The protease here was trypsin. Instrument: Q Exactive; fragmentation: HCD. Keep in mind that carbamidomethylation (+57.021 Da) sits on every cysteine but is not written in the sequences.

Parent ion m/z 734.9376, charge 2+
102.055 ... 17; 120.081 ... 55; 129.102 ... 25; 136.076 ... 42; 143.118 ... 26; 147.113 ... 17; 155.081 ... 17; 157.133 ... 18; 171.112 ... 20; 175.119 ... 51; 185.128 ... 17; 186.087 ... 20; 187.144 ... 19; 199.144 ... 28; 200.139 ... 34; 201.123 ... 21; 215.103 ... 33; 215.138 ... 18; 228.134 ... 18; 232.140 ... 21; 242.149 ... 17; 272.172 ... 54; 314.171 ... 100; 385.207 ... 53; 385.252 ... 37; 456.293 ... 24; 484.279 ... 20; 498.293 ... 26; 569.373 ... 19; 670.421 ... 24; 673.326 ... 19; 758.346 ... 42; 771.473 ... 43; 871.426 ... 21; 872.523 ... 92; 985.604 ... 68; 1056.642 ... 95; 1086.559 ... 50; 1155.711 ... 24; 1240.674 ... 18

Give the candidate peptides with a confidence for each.
VDVVALTTTLALPR
Assignment confidence: 0.99

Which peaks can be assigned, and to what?
mz,ion
175.119,y1
272.172,y2
385.252,y3
456.293,y4
569.373,y5
670.421,y6
771.473,y7
872.523,y8
985.604,y9
1056.642,y10
1155.711,y11
215.103,b2
314.171,b3
484.279,b5
143.118,internal-VA-CO
157.133,internal-AL-CO
171.112,internal-VA
185.128,internal-AL
187.144,internal-LT-CO
199.144,internal-VV
215.138,internal-LT
385.207,internal-DVVA

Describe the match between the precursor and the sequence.
Computed m/z 734.9403, giving -3.7 ppm error.

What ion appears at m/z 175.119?
m/z 175.119 is assigned as y1, that is, the last residue (R), charge 1+.

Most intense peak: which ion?
m/z 314.171 represents b3, namely the first 3 residues (VDV), charge 1+.

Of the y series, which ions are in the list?
y1, y2, y3, y4, y5, y6, y7, y8, y9, y10 and y11.